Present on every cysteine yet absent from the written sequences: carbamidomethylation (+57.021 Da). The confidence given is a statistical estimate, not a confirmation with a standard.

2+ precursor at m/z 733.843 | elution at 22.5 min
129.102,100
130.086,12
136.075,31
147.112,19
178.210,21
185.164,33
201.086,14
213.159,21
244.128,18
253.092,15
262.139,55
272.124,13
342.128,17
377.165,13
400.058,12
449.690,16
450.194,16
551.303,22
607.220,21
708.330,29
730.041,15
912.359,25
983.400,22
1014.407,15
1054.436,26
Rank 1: LVAEAATDDNEYR (fairly high, 90%)
PTMs: none; Elemental formula: C61H95N17O25; Bond coverage: 4 of 12
Assigned peaks: 136.075 imm(Y), 185.164 a2, 213.159 b2, 244.128 int(AAT), 272.124 int(AEA), 450.194 y3-NH3, 912.359 y7, 983.400 y8, 1054.436 y9

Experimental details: The sample was prepared from Mycolicibacterium smegmatis. Anti-FLAG M2 resin immunoprecipitation from lysates, elution with 3x FLAG peptide, tryptic digestion; nanoLC on Acclaim PepMap100 50 cm column coupled to Orbitrap Fusion Lumos, label-free. The sample: material: cells; genotype: wild type (untagged); time: stationary phase (24 h); medium: Middlebrook 7H9 with 0.2% glycerol and 0.05% Tween 80; extract: anti-FLAG immunoprecipitation eluate. Protein digestion was performed with trypsin. The instrument was Orbitrap Fusion Lumos, and the fragmentation method was HCD.